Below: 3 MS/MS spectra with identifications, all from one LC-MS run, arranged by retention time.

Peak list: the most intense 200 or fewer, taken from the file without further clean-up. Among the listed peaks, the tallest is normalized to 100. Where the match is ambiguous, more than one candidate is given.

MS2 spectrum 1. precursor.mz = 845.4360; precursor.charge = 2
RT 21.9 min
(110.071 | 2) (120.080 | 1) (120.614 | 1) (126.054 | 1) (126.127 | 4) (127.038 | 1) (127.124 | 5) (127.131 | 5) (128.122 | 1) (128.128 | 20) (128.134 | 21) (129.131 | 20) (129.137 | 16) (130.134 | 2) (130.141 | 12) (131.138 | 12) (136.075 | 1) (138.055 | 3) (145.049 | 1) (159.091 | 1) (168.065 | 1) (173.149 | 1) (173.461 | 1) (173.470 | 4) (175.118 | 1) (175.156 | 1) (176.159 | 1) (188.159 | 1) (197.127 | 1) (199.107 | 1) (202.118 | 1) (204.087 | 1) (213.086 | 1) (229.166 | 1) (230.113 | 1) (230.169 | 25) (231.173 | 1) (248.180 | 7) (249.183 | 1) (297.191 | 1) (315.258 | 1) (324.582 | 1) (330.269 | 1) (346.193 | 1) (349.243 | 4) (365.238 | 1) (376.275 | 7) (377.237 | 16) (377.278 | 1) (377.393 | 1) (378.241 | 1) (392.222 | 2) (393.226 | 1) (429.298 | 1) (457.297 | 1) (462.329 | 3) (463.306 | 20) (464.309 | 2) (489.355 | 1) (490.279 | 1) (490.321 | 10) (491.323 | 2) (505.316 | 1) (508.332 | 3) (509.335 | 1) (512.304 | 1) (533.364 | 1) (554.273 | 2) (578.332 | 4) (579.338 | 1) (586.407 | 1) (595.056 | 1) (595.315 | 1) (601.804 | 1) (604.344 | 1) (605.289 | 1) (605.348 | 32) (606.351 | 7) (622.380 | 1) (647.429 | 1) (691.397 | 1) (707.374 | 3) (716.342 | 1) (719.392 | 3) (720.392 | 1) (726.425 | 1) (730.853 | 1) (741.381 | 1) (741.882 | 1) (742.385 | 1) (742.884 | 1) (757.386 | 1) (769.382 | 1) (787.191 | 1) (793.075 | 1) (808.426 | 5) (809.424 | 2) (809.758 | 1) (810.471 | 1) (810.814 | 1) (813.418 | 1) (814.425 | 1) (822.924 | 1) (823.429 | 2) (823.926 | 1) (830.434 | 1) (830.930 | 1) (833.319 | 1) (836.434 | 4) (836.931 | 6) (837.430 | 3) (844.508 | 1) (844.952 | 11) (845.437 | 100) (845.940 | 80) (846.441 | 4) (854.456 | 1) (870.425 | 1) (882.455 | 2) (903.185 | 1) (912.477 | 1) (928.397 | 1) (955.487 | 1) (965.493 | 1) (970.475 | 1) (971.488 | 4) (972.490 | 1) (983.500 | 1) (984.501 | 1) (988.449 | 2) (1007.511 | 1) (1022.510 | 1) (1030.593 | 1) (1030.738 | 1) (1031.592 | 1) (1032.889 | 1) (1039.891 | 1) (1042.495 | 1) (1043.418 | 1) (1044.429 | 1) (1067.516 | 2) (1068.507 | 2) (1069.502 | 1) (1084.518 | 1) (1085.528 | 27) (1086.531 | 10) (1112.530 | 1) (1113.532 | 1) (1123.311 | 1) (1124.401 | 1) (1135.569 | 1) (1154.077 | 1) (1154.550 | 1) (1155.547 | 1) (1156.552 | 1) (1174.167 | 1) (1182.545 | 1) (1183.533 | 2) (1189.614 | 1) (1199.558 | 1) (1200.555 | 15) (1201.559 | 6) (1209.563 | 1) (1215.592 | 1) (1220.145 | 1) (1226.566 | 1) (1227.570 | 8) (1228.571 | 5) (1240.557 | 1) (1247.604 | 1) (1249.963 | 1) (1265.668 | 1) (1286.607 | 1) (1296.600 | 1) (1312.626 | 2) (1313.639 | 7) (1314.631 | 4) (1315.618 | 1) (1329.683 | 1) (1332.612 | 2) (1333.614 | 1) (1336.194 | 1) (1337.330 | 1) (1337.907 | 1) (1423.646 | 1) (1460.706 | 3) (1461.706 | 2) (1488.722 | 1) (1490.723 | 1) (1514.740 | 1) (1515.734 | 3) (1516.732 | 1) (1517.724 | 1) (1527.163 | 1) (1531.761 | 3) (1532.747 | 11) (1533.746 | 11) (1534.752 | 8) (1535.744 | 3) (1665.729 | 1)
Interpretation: [TMT6plex]-FIN[Deamidated]NYTEDSK[TMT6plex] - firm, 99%
Chemical formula: C70[13C]8H118N14[15N]2O25
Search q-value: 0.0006
Taxon: Chaetomium thermophilum
Peak assignments:
ion	m/z
y1	376.275
y2	463.306
y3	578.332
y4	707.374
y5	808.426
y6	971.488
y7	1085.528
y8	1200.555
y9	1313.639
b1	377.237
b2	490.321
b3	605.348
b4	719.392
b5	882.455
b6	983.500
b8	1227.570
y7-H2O	1067.516
y7-NH3	1068.507
y8-H2O	1182.545
y8-NH3	1183.533
b6-H2O	965.493
b8-H2O	1209.563
b9-H2O	1296.600
a1	349.243
a2	462.329
a4	691.397
a5	854.456
precursor-H2O^2	836.434
precursor-NH3^2	836.931
precursor^2	845.437
immonium F	120.080
immonium Y	136.075
tag ion	230.169
reporter ion	126.127
reporter ion	127.124
reporter ion	127.131
reporter ion	128.122
reporter ion	128.128
reporter ion	128.134
reporter ion	129.131
reporter ion	129.137
reporter ion	130.134
reporter ion	130.141
reporter ion	131.138
tag ion isotope	231.173
y1 isotope	377.278
b1 isotope	378.241
y2 isotope	464.309
b2 isotope	491.323
y3 isotope	579.338
b3 isotope	606.351
b4 isotope	720.392
y5 isotope	809.424
precursor-NH3^2 isotope	837.430
precursor^2 isotope	845.940
precursor^2 2nd isotope	846.441
y6 isotope	972.490
b6 isotope	984.501
y7-NH3 isotope	1069.502
y7 isotope	1086.531
y8 isotope	1201.559
b8 isotope	1228.571
y9 isotope	1314.631

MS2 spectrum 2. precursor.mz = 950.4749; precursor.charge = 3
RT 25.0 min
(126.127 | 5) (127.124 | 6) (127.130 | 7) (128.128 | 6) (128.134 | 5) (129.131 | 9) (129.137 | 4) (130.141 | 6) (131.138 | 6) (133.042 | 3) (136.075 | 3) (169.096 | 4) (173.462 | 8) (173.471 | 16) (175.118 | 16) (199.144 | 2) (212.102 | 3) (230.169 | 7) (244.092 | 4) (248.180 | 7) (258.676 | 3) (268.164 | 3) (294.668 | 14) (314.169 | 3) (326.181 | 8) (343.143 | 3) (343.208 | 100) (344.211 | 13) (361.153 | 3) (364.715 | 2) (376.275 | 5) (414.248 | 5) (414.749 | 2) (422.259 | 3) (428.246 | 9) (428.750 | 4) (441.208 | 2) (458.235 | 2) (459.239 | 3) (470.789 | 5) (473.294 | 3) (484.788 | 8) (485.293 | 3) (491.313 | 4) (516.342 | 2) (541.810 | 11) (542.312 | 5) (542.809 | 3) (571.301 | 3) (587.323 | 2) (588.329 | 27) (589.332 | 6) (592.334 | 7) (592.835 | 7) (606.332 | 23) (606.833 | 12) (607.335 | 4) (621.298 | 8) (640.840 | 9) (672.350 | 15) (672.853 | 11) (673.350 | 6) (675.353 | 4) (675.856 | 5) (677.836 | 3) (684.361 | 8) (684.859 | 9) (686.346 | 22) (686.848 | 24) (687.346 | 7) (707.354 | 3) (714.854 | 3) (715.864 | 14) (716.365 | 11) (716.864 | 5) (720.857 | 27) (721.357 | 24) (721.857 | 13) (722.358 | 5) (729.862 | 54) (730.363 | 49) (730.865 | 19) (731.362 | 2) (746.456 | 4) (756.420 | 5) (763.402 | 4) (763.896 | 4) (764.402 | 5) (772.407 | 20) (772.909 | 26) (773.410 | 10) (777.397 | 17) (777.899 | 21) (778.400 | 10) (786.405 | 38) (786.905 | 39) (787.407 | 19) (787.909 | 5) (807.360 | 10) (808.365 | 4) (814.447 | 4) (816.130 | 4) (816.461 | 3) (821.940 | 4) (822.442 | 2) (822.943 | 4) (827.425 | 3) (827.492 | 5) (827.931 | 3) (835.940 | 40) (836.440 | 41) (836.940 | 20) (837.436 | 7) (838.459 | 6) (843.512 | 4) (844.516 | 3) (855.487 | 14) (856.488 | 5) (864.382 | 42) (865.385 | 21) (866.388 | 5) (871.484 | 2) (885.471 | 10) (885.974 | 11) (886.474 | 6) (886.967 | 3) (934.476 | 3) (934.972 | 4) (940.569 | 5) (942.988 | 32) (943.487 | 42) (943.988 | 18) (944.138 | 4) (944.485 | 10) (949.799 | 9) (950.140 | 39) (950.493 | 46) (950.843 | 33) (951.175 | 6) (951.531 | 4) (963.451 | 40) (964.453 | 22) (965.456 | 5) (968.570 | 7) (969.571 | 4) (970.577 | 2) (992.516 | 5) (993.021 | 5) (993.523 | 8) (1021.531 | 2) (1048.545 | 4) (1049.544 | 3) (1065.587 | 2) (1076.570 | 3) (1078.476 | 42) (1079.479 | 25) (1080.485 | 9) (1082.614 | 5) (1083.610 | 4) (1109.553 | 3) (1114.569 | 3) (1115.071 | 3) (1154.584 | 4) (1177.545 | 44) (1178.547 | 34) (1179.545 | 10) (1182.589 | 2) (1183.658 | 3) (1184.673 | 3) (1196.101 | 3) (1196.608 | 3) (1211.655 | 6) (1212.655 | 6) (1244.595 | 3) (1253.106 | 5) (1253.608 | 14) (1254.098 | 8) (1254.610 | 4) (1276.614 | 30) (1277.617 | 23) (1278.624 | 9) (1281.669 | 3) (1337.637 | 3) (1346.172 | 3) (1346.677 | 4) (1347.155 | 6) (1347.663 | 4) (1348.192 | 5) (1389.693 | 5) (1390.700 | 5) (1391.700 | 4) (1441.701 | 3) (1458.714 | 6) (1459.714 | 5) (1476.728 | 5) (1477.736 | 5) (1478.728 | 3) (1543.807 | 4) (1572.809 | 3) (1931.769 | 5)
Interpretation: [TMT6plex]-SRDPAVLNEC[Carbamidomethyl]SIVVDVGGEYDPAR as its M+2 isotope - firm, 99%
Chemical formula: C118[13C]4H196N33[15N]O42S
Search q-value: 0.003
Taxon: Chaetomium thermophilum
Peak assignments:
ion	m/z
y1	175.118
y3	343.208
y4	458.235
y5	621.298
y7	807.360
y8	864.382
y9	963.451
y10	1078.476
y11	1177.545
y12	1276.614
y13	1389.693
y14	1476.728
b3	588.329
b3^2	294.668
b5	756.420
b6	855.487
b6^2	428.246
b7	968.570
b7^2	484.788
b8	1082.614
b8^2	541.810
b9	1211.655
b9^2	606.332
b10^2	686.346
b11	1458.714
b11^2	729.862
b12^2	786.405
b13^2	835.940
b14^2	885.471
b15^2	942.988
b16^2	992.516
b21^2	1253.106
y3-NH3	326.181
y4-NH3	441.208
b3-NH3	571.301
b6-NH3	838.459
b8-NH3	1065.587
b10-NH3^2	677.836
b11-NH3	1441.701
b11-H2O^2	720.857
b12-H2O^2	777.397
b13-NH3^2	827.425
b15-NH3^2	934.476
b21-NH3^2	1244.595
a6	827.492
a7	940.569
a9	1183.658
precursor-NH3^3	944.138
internal PA	169.096
internal VV	199.144
internal NE	244.092
internal PAV	268.164
internal VVD	314.169
internal C[Carbamidomethyl]SI-H2O	343.143
internal C[Carbamidomethyl]SI	361.153
immonium C(cam)	133.042
immonium Y	136.075
tag ion	230.169
reporter ion	126.127
reporter ion	127.124
reporter ion	127.130
reporter ion	128.128
reporter ion	128.134
reporter ion	129.131
reporter ion	129.137
reporter ion	130.141
reporter ion	131.138
y3 isotope	344.211
b6^2 isotope	428.750
b7^2 isotope	485.293
b8^2 isotope	542.312
b8^2 2nd isotope	542.809
b3 isotope	589.332
b9^2 isotope	606.833
b9^2 2nd isotope	607.335
b10^2 isotope	686.848
b10^2 2nd isotope	687.346
b11-H2O^2 isotope	721.357
b11-H2O^2 2nd isotope	721.857
b11-H2O^2 3rd isotope	722.358
b11^2 isotope	730.363
b11^2 2nd isotope	730.865
b11^2 3rd isotope	731.362
b12-H2O^2 isotope	777.899
b12-H2O^2 2nd isotope	778.400
b12^2 isotope	786.905
b12^2 2nd isotope	787.407
b12^2 3rd isotope	787.909
y7 isotope	808.365
b13-NH3^2 isotope	827.931
b13^2 isotope	836.440
b13^2 2nd isotope	836.940
b13^2 3rd isotope	837.436
b6 isotope	856.488
y8 isotope	865.385
y8 2nd isotope	866.388
b14^2 isotope	885.974
b14^2 2nd isotope	886.474
b14^2 3rd isotope	886.967
b15-NH3^2 isotope	934.972
b15^2 isotope	943.487
b15^2 2nd isotope	943.988
b15^2 3rd isotope	944.485
y9 isotope	964.453
y9 2nd isotope	965.456
b7 isotope	969.571
b7 2nd isotope	970.577
b16^2 isotope	993.021
b16^2 2nd isotope	993.523
y10 isotope	1079.479
y10 2nd isotope	1080.485
b8 isotope	1083.610
y11 isotope	1178.547
y11 2nd isotope	1179.545
b9 isotope	1212.655
b21^2 isotope	1253.608
y12 isotope	1277.617
y12 2nd isotope	1278.624
y13 isotope	1390.700
y13 2nd isotope	1391.700
b11 isotope	1459.714
y14 isotope	1477.736
y14 2nd isotope	1478.728

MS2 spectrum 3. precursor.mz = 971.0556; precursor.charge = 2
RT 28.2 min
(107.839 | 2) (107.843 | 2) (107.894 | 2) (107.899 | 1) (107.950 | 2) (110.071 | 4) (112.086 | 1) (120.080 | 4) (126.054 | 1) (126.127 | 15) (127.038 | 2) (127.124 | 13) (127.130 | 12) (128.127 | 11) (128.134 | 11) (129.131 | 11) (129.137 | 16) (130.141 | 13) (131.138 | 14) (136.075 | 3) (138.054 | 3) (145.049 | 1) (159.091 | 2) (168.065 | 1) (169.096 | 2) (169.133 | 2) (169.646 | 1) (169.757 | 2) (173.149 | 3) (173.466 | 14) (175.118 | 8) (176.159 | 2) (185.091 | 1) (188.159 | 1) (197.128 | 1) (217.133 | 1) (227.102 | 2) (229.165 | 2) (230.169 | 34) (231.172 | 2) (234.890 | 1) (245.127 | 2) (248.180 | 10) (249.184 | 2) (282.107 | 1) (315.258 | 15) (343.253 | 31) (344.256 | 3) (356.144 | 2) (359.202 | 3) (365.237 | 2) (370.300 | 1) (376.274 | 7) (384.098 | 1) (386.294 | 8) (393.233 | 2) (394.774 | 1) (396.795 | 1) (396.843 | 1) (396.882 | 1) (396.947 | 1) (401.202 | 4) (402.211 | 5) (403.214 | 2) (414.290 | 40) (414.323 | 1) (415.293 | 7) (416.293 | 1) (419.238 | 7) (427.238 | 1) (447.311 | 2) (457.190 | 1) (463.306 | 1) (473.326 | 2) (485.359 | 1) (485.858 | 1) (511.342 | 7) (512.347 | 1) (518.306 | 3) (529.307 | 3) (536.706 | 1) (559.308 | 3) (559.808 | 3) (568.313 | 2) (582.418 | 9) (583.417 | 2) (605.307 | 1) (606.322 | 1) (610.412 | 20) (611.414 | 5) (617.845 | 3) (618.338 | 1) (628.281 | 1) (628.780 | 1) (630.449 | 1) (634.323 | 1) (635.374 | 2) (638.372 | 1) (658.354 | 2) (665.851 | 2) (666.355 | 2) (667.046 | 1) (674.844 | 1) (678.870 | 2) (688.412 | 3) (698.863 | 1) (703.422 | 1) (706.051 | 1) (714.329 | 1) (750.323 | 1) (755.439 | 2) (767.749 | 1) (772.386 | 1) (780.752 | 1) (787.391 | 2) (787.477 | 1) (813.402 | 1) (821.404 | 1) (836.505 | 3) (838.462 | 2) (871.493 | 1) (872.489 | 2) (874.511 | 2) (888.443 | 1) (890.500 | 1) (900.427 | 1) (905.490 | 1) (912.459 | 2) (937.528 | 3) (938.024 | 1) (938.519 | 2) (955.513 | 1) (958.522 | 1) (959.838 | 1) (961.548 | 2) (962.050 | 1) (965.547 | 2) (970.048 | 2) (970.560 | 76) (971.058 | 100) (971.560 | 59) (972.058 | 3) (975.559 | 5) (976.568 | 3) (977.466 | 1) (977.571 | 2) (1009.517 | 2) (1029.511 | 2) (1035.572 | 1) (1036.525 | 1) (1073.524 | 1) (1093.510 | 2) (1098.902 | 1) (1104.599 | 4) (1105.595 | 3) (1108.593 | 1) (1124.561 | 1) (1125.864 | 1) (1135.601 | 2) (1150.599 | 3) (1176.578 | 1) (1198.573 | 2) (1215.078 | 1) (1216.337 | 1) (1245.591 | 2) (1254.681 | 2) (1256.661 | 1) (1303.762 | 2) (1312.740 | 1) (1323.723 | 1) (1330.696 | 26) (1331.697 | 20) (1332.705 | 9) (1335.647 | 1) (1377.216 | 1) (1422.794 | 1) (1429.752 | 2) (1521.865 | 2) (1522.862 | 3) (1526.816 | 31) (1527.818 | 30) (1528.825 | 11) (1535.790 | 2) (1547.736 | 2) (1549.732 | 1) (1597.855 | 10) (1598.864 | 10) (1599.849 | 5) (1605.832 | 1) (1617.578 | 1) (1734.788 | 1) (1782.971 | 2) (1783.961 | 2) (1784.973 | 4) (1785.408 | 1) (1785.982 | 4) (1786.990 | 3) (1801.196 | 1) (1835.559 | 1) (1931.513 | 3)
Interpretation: [TMT6plex]-LAPVPEETSVAVVPFR as its M+1 isotope - firm, 99%
Chemical formula: C87[13C]4H147N20[15N]O25
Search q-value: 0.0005
Taxon: Chaetomium thermophilum
Peak assignments:
ion	m/z
y1	175.118
y3	419.238
y4	518.306
y6	688.412
y7	787.477
y8	874.511
y9	975.559
y10	1104.599
y12	1330.696
y12^2	665.851
y13	1429.752
y14	1526.816
y15	1597.855
b1	343.253
b2	414.290
b3	511.342
b4	610.412
b6	836.505
b7	965.547
b11	1323.723
b12	1422.794
b13	1521.865
y3-NH3	402.211
a1	315.258
a2	386.294
a4	582.418
precursor-H2O^2	961.548
internal AP	169.096
internal PV-CO	169.133
internal PV	197.128
internal PF-CO	217.133
internal PE	227.102
internal PF	245.127
internal PEE	356.144
internal PEET	457.190
immonium R-NH3	112.086
immonium F	120.080
tag ion	230.169
reporter ion	126.127
reporter ion	127.124
reporter ion	127.130
reporter ion	128.127
reporter ion	128.134
reporter ion	129.131
reporter ion	129.137
reporter ion	130.141
reporter ion	131.138
tag ion isotope	231.172
b1 isotope	344.256
y3-NH3 isotope	403.214
b2 isotope	415.293
b2 2nd isotope	416.293
b3 isotope	512.347
a4 isotope	583.417
b4 isotope	611.414
y12^2 isotope	666.355
precursor-H2O^2 isotope	962.050
y9 isotope	976.568
y9 2nd isotope	977.571
y10 isotope	1105.595
y12 isotope	1331.697
y12 2nd isotope	1332.705
b13 isotope	1522.862
y14 isotope	1527.818
y14 2nd isotope	1528.825
y15 isotope	1598.864

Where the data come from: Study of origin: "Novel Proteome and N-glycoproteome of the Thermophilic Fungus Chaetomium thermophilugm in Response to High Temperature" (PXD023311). organism=Thermochaetoides thermophila. Protease: trypsin. For these measurements the instrument was Q Exactive Plus and fragmentation was done by HCD.